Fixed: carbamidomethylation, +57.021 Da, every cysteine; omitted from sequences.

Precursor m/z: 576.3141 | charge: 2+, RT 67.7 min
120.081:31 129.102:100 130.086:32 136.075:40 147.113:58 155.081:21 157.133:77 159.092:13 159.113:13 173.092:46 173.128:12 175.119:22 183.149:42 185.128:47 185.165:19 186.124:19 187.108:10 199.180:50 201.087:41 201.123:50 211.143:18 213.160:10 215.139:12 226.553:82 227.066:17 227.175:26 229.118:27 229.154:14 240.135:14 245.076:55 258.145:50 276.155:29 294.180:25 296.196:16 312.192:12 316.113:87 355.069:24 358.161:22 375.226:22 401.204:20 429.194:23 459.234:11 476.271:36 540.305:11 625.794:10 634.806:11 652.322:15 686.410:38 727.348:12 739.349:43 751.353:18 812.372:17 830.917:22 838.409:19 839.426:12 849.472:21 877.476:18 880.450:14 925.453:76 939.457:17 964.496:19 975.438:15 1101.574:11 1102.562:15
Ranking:
  LLSVSGAYWR (confidence 0.99)
Elemental formula: C54H82N14O14
Precursor error: +0.1 ppm
Intensity explained: 18%
Bond coverage: 5 of 9
Protein: Threonine--tRNA ligase (thrS, H9UC13)
Species: Fervidobacterium pennivorans
Neutral mass: 1150.614 Da
Matched peaks:
y8 925.453
a2 199.180
y6 739.349
imm(Y) 136.075
b2 227.175
y1 175.119
y7 838.409
b3-H2O 296.196
y5 652.322
imm(W) 159.092

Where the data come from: Organism of origin: Fervidobacterium pennivorans DSM 9078. Sample conditions: strain: DSM 9078; genome: CP003260. Proteins were proteolysed with trypsin. The data come from Orbitrap Exploris 480.